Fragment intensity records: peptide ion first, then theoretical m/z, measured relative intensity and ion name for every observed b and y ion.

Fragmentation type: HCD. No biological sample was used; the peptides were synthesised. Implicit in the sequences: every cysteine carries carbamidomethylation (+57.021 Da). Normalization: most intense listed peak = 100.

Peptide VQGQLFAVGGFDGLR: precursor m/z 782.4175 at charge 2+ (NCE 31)
175.119; 31 y1
228.134; 61 b2
285.156; 15 b3
288.203; 7 y2
345.224; 39 y3
413.214; 14 b4
446.238; 6 y9(2+)
526.298; 12 b5
607.320; 7 y5
664.341; 16 y6
673.367; 7 b6
721.363; 100 y7
744.404; 9 b7
820.431; 49 y8
891.468; 73 y9
1038.537; 94 y10
1151.621; 51 y11
1279.679; 10 y12
1336.701; 55 y13

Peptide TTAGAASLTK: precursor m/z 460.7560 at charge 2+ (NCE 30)
147.113; 9 y1
203.103; 36 b2
248.160; 14 y2
274.140; 1 b3
331.161; 2 b4
359.708; 2 y8(2+)
361.245; 7 y3
410.232; 2 y9(2+)
448.277; 14 y4
519.314; 19 y5
590.351; 11 y6
647.372; 57 y7
718.409; 100 y8
819.457; 7 y9

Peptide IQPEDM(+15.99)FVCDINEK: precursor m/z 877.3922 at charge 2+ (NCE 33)
147.113; 12 y1
242.150; 47 b2
276.155; 12 y2
390.198; 32 y3
503.282; 23 y4
618.309; 17 y5
708.294; 1 y11(2+)
756.821; 100 y12(2+)
778.340; 51 y6
877.408; 44 y7
1024.477; 23 y8
1171.512; 9 y9
1286.539; 19 y10
1415.582; 6 y11
1512.635; 35 y12

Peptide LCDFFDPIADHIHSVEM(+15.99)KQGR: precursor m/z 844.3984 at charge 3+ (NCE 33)
175.119; 10 y1
232.140; 5 y2
274.122; 44 b2
360.199; 7 y3
389.149; 62 b3
488.294; 4 y4
536.217; 9 b4
544.269; 4 y9(2+)
635.329; 6 y5
669.341; 18 y11(2+)
726.854; 3 y12(2+)
762.373; 17 y13(2+)
764.372; 4 y6
818.915; 7 y14(2+)
867.441; 100 y15(2+)
924.955; 28 y16(2+)
950.472; 15 y8
998.489; 16 y17(2+)
1072.023; 8 y18(2+)
1087.531; 25 y9
1129.537; 19 y19(2+)
1200.615; 7 y10
1337.674; 5 y11
1452.701; 4 y12

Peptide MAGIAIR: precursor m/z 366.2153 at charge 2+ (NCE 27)
175.119; 12 y1
203.085; 19 b2
236.666; 1 y4(2+)
260.106; 9 b3
288.203; 3 y2
300.695; 1 y6(2+)
359.240; 23 y3
472.324; 6 y4
529.346; 100 y5
600.383; 86 y6

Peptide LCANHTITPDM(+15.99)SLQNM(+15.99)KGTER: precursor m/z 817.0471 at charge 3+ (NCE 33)
175.119; 56 y1
274.122; 54 b2
304.162; 16 y2
345.159; 18 b3
405.209; 11 y3
426.206; 13 y7(2+)
459.202; 18 b4
462.231; 100 y4
490.235; 7 y8(2+)
546.777; 15 y9(2+)
562.264; 15 b10(2+)
590.326; 64 y5
596.261; 46 b5
635.781; 12 b11(2+)
663.811; 18 y11(2+)
679.297; 39 b12(2+)
697.309; 59 b6
721.324; 11 y12(2+)
737.361; 27 y6
769.851; 36 y13(2+)
810.393; 60 b7
820.374; 19 y14(2+)
851.404; 68 y7
876.916; 8 y15(2+)
911.440; 87 b8
927.440; 19 y16(2+)
979.463; 57 y8
1092.547; 10 y9
1123.520; 32 b10
1179.579; 14 y10
1270.555; 9 b11
1357.588; 8 b12
1538.694; 8 y13

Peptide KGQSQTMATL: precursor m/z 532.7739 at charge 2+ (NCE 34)
132.102; 60 y1
186.124; 3 b2
233.150; 100 y2
265.140; 1 b5(2+)
304.187; 4 y3
314.182; 8 b3
315.664; 13 b6(2+)
381.184; 4 b7(2+)
401.214; 4 b4
416.703; 3 b8(2+)
435.227; 2 y4
467.227; 11 b9(2+)
529.273; 13 b5
630.321; 42 b6
761.361; 44 b7
832.398; 61 b8
933.446; 17 b9

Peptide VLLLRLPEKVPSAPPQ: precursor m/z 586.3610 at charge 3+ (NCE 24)
147.076; 7 y1
213.160; 34 b2
244.129; 42 y2
298.218; 1 b5(2+)
326.244; 7 b3
341.182; 82 y3
354.760; 1 b6(2+)
412.219; 2 y4
439.328; 2 b4
525.285; 1 y10(2+)
531.855; 2 b9(2+)
581.390; 9 b10(2+)
595.429; 7 b5
596.304; 7 y6
629.916; 4 b11(2+)
673.432; 2 b12(2+)
708.951; 94 b13(2+)
716.420; 19 y13(2+)
757.477; 30 b14(2+)
772.962; 100 y14(2+)
823.467; 1 y8
829.504; 17 y15(2+)
934.608; 4 b8
1049.563; 1 y10
1062.703; 1 b9
1161.772; 2 b10

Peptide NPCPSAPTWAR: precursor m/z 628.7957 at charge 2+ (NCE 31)
175.119; 4 y1
212.103; 8 b2
246.156; 3 y2
315.672; 2 y5(2+)
351.190; 1 y6(2+)
372.134; 18 b3
432.235; 1 y3
443.233; 10 y8(2+)
523.248; 13 y9(2+)
533.283; 1 y4
571.774; 10 y10(2+)
627.255; 1 b6
630.336; 28 y5
701.373; 7 y6
788.405; 11 y7
885.458; 100 y8
1045.488; 14 y9

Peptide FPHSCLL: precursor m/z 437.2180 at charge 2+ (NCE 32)
132.102; 100 y1
245.186; 13 y2
315.129; 13 b5(2+)
382.187; 16 b3
469.219; 15 b4
629.250; 39 b5
726.360; 14 y6
742.334; 14 b6

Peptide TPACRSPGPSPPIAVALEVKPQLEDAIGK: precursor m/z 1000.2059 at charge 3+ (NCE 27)
147.113; 16 y1
204.134; 43 y2
317.218; 17 y3
388.255; 19 y4
549.811; 10 y10(2+)
554.764; 9 b11(2+)
586.277; 9 b5
603.290; 12 b12(2+)
659.832; 18 b13(2+)
663.867; 8 y12(2+)
673.309; 18 b6
695.351; 47 b14(2+)
720.409; 7 y13(2+)
744.885; 49 b15(2+)
780.404; 57 b16(2+)
827.383; 16 b8
836.946; 26 b17(2+)
901.467; 54 b18(2+)
951.001; 28 b19(2+)
970.520; 100 y9
1011.468; 37 b10
1015.049; 14 b20(2+)
1098.615; 16 y10
1197.684; 21 y11
1306.181; 15 b25(2+)
1326.726; 23 y12
1341.700; 16 b26(2+)
1398.242; 16 b27(2+)
1439.810; 15 y13
1510.848; 18 y14